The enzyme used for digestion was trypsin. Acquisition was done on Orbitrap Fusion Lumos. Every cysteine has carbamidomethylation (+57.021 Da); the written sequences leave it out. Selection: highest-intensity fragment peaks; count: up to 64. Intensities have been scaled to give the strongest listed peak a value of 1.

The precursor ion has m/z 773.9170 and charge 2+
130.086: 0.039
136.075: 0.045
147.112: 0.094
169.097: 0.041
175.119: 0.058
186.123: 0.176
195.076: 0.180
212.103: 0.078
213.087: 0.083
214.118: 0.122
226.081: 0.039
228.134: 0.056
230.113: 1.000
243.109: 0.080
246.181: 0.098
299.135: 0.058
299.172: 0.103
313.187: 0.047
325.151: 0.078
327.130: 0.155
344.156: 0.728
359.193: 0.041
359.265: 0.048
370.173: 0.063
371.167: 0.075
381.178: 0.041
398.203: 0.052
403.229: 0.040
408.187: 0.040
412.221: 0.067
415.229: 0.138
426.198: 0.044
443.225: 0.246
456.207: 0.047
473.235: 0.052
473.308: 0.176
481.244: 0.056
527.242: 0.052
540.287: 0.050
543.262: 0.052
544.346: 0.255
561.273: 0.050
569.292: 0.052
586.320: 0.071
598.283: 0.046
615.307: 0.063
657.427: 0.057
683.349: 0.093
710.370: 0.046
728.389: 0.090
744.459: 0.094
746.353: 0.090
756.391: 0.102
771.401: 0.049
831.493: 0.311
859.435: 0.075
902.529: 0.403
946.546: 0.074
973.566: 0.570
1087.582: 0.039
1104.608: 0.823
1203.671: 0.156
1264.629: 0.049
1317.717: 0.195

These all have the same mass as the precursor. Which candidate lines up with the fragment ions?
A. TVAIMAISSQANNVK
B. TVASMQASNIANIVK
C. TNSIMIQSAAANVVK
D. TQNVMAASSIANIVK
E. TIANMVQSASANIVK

D. b and y ions with a match: 2 for A, 7 for B, 2 for C, 16 for D and 5 for E.

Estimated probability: 99%
Fragment ions: {"y1-NH3": 130.086, "y1": 147.112, "int NV-CO": 186.123, "b2-H2O": 212.103, "b2-NH3": 213.087, "int NV": 214.118, "int NI": 228.134, "b2": 230.113, "int QN": 243.109, "y2": 246.181, "int IAN": 299.172, "b3-NH3": 327.130, "b3": 344.156, "int ASSI": 359.193, "y3": 359.265, "a4": 415.229, "b4-NH3": 426.198, "b4": 443.225, "y4": 473.308, "y5": 544.346, "y6": 657.427, "y7": 744.459, "y8": 831.493, "y9": 902.529, "y10": 973.566, "y11-NH3": 1087.582, "y11": 1104.608, "y12": 1203.671, "y13": 1317.717}